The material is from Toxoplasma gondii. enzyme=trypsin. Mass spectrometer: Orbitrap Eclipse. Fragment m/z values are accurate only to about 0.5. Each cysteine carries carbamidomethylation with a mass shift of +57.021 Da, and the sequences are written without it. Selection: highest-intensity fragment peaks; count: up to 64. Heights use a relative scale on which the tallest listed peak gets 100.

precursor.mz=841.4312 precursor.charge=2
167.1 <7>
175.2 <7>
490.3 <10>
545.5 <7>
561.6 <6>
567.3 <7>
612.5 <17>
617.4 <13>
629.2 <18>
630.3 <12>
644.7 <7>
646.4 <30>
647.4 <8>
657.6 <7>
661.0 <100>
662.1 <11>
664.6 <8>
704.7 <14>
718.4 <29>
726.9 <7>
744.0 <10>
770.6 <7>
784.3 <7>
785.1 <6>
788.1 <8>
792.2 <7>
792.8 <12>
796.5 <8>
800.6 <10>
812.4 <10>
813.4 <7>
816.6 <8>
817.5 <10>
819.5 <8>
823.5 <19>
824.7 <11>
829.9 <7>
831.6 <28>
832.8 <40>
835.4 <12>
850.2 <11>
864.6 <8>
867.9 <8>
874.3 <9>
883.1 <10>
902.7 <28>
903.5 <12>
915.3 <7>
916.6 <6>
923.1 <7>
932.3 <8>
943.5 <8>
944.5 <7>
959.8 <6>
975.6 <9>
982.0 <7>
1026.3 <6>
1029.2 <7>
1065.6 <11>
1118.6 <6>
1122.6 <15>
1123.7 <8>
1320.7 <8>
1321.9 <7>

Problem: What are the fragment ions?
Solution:
175.2,y1
646.4,y6
831.6,y8
902.7,y9
1065.6,y10
1122.6,y11
612.5,y12 2+
1320.7,y13
661.0,y13 2+
718.4,y14 2+
792.2,y15 2+
617.4,b6
567.3,b11 2+
832.8,parent-H2O 2+
647.4,y6 M+1
903.5,y9 M+1
1123.7,y11 M+1
1321.9,y13 M+1

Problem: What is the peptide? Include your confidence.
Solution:
  VFDPTGYAGKPSLSSR - 99%

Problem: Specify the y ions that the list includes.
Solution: y1, y6, y8, y9, y10, y11, y12, y13, y14 and y15.

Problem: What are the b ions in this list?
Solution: b6 and b11.

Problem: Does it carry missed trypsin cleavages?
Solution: None present.

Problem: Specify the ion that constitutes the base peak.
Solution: Peak at m/z 661.0, assigned y13 2+: the last 13 residues (PTGYAGKPSLSSR), charge 2+.